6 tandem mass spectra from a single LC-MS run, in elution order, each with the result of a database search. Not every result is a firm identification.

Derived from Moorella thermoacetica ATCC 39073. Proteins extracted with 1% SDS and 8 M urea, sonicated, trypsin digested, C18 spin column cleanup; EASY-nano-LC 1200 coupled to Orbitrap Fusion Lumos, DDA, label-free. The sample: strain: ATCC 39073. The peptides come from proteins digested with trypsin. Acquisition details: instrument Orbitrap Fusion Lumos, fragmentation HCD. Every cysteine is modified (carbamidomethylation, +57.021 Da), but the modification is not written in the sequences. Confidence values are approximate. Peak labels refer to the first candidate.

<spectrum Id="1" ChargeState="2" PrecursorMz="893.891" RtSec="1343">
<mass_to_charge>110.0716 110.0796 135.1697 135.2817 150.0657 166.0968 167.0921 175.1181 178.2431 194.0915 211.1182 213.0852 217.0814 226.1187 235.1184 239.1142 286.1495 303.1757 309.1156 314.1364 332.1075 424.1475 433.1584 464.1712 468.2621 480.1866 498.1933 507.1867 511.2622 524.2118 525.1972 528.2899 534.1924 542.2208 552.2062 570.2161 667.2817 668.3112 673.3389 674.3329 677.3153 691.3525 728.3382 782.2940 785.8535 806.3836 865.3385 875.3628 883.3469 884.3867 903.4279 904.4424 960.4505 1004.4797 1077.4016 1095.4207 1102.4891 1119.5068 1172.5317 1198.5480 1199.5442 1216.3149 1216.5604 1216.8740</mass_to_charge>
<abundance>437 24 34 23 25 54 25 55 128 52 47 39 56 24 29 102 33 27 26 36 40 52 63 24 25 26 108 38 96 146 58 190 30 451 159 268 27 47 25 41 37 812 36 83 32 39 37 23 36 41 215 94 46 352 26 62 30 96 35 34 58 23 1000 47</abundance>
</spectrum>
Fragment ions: [(175.1181, "y1+ +R"), (303.1757, "y2+ +Q"), (528.2899, "y4+ +PQ"), (691.3525, "y5+ +Y"), (806.3836, "y6+ +D"), (903.4279, "y7+ +P"), (1004.4797, "y8+ +T"), (1119.5068, "y9+ +D"), (1216.5604, "y10+ +P"), (677.3153, "y11++ +H"), (217.0814, "b2+ +TD"), (332.1075, "b3+ +D"), (433.1584, "b4+ +T"), (570.2161, "b5+ +H"), (782.2940, "b7+ +PD"), (883.3469, "b8+ +T"), (1095.4207, "b10+ +PD"), (286.1495, "y2-NH3+"), (511.2622, "y4-NH3+"), (674.3329, "y5-NH3+"), (1102.4891, "y9-NH3+"), (1198.5480, "y10-H2O+"), (1199.5442, "y10-NH3+"), (668.3112, "y11-H2O++"), (552.2062, "b5-H2O+"), (865.3385, "b8-H2O+"), (1077.4016, "b10-H2O+"), (542.2208, "a5+"), (884.3867, "p-H2O++"), (211.1182, "int(TH-CO)"), (213.0852, "int(PD)"), (226.1187, "int(PQ)"), (235.1184, "int(HP)"), (239.1142, "int(TH)"), (314.1364, "int(PDT)"), (110.0716, "imm(H)")]
Plausible peptides:
- TDDTHPDTPDYPQQR isolated at M+1 | secure
Matched intensity: 80% | Bond coverage: 12 of 14

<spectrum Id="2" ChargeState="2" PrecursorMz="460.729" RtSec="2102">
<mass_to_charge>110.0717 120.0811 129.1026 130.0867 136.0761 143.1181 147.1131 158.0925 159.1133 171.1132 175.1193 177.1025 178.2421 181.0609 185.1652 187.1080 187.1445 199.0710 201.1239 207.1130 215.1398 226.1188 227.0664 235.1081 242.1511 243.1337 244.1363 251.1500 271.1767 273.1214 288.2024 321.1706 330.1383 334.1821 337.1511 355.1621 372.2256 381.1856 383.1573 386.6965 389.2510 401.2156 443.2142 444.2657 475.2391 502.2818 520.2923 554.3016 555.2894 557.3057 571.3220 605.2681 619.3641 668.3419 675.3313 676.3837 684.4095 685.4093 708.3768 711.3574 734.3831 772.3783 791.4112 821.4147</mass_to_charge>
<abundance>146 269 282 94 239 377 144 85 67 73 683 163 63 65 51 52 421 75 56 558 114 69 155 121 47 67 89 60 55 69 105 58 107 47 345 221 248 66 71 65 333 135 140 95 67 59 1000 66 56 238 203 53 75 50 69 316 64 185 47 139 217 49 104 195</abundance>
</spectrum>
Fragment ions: [(175.1193, "y1+ +R"), (288.2024, "y2+ +L"), (389.2510, "y3+ +T"), (520.2923, "y4+ +M"), (619.3641, "y5+ +V"), (676.3837, "y6+ +G"), (791.4112, "y7+ +N(+0.98)"), (158.0925, "y1-NH3+"), (271.1767, "y2-NH3+"), (372.2256, "y3-NH3+"), (502.2818, "y4-H2O+"), (227.0664, "b2-H2O+"), (383.1573, "b4-H2O+")]
Plausible peptides:
- EN(+0.98)GVMTLR | secure
Matched intensity: 33% | Bond coverage: 7 of 7

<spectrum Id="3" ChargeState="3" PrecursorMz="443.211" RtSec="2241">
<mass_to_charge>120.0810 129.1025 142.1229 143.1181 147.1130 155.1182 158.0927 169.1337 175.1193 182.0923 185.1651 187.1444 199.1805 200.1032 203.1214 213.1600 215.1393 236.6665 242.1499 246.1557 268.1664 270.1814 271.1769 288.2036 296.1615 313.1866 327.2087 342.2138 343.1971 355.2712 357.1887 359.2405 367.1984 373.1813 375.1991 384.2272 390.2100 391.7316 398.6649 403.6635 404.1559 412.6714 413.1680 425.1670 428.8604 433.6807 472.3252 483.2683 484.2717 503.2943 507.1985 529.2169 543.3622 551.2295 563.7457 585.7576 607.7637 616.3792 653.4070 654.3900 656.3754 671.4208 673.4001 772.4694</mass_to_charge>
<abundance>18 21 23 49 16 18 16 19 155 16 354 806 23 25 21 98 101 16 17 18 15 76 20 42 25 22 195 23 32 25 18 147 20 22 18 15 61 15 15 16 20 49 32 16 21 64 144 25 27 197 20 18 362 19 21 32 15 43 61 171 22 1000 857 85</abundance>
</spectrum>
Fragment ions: no assignments
Plausible peptides: not identified

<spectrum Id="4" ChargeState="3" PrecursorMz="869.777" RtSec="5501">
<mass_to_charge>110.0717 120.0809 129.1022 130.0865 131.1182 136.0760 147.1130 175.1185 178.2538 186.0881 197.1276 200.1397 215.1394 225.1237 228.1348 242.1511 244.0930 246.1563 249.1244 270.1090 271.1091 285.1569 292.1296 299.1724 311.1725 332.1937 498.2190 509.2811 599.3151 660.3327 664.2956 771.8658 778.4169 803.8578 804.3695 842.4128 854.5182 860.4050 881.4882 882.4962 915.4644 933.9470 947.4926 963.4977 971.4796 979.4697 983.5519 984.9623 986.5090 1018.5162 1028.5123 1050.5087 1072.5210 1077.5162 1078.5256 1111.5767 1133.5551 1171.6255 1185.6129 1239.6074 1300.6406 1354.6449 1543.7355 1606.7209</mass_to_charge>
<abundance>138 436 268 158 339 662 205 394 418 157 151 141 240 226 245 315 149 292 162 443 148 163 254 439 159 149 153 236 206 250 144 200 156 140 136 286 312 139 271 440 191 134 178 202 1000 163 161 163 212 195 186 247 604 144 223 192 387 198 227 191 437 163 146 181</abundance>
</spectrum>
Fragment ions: [(147.1130, "y1+ +K"), (332.1937, "y4+ +GGA"), (842.4128, "y8+"), (979.4697, "y9+ +H"), (1050.5087, "y10+ +A"), (1606.7209, "y16+"), (860.4050, "y17++ +I"), (933.9470, "y18++ +F"), (242.1511, "b2+ +LQ"), (299.1724, "b3+ +G"), (129.1022, "y1-H2O+"), (130.0865, "y1-NH3+"), (200.1397, "y2-H2O+"), (778.4169, "y8-CH4SO+"), (986.5090, "y10-CH4SO+"), (225.1237, "b2-NH3+"), (983.5519, "b9-NH3+"), (186.0881, "int(GGA)"), (285.1569, "int(GLN)"), (110.0717, "imm(H)"), (120.0809, "imm(F)"), (136.0760, "imm(Y)")]
Plausible peptides:
- LQGLNLTFIGDGNNVAHSLM(+15.99)YGGAK isolated at M+1 | probable
Matched intensity: 32% | Bond coverage: 10 of 24

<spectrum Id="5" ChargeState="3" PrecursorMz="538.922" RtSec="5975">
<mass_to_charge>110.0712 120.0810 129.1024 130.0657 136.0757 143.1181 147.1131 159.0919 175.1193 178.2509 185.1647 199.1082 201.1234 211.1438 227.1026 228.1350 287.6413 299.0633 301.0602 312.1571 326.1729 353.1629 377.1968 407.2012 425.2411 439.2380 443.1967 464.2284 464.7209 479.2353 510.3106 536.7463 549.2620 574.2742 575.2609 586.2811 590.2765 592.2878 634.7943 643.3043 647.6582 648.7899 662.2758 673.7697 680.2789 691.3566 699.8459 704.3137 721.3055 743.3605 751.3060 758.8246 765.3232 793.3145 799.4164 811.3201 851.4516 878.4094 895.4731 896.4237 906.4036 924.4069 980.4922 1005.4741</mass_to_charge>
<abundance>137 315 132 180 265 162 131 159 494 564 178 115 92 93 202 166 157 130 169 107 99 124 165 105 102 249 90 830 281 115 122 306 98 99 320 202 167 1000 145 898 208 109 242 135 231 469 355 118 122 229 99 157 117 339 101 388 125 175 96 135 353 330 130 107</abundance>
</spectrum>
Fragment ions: [(175.1193, "y1+ +R"), (377.1968, "y3+ +AM"), (464.2284, "y4+ +S"), (592.2878, "y5+ +Q"), (691.3566, "y6+ +V"), (536.7463, "y9++ +D(+21.98)MI"), (586.2811, "y10++ +V"), (643.3043, "y11++ +N"), (699.8459, "y12++ +I"), (743.3605, "y13++ +S"), (680.2789, "b6+"), (811.3201, "b7+ +M"), (924.4069, "b8+ +I"), (574.2742, "y5-H2O+"), (575.2609, "y5-NH3+"), (287.6413, "y5-H2O++"), (634.7943, "y11-NH3++"), (312.1571, "b3-H2O+"), (662.2758, "b6-H2O+"), (793.3145, "b7-H2O+"), (906.4036, "b8-H2O+"), (1005.4741, "b9-H2O+"), (201.1234, "int(SI)"), (228.1350, "int(IN)")]
Plausible peptides:
- ESINVDMIVQSAMR + a sodium ion in place of a proton (+21.982 Da) (site open) | probable

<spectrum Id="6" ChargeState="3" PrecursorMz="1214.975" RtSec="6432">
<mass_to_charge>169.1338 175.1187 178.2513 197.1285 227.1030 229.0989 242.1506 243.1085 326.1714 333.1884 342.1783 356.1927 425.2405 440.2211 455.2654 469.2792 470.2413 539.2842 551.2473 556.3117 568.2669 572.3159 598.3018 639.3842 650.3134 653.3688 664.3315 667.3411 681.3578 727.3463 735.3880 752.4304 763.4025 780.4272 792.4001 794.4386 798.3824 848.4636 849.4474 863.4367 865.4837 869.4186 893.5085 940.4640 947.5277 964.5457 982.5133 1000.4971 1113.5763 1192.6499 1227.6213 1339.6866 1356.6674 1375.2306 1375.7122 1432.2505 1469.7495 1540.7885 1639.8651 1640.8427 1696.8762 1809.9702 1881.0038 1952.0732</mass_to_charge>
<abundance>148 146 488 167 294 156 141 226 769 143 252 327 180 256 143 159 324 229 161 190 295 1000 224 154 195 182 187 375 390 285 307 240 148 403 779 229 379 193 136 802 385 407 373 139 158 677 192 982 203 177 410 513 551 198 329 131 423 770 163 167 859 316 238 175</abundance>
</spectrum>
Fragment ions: [(175.1187, "y1+ +R"), (333.1884, "y3+ +GT"), (572.3159, "y6+ +PAA"), (735.3880, "y7+ +Y"), (792.4001, "y8+ +G"), (863.4367, "y9+ +A"), (1000.4971, "y10+ +H"), (1113.5763, "y11+ +I"), (1227.6213, "y12+ +N"), (1356.6674, "y13+ +E"), (1469.7495, "y14+ +I"), (1540.7885, "y15+ +A"), (1639.8651, "y16+ +V"), (1696.8762, "y17+ +G"), (1809.9702, "y18+ +L"), (1881.0038, "y19+ +A"), (1339.6866, "y26++"), (197.1285, "b2+ +VP"), (326.1714, "b3+ +E"), (425.2405, "b4+ +V"), (539.2842, "b5+ +N"), (667.3411, "b6+ +Q"), (780.4272, "b7+ +L"), (893.5085, "b8+ +L"), (964.5457, "b9+ +A"), (1192.6499, "b11+ +PM"), (650.3134, "b6-NH3+"), (763.4025, "b7-NH3+"), (947.5277, "b9-NH3+"), (169.1338, "a2+"), (752.4304, "a7+"), (227.1030, "int(PE)"), (229.0989, "int(PM)"), (242.1506, "int(QL)"), (243.1085, "int(NQ)"), (342.1783, "int(VNQ)"), (356.1927, "int(NQL)"), (455.2654, "int(VNQL)"), (469.2792, "int(NQLL)"), (470.2413, "int(PMLQ)"), (598.3018, "int(PMLQQ)"), (681.3578, "int(PEVNQL)"), (727.3463, "int(PMLQQE)")]
Plausible peptides:
- VPEVNQLLAPMLQQEAALGVAIENIHAGYPAAGTR isolated at M+1 | probable
Matched intensity: 76% | Bond coverage: 25 of 34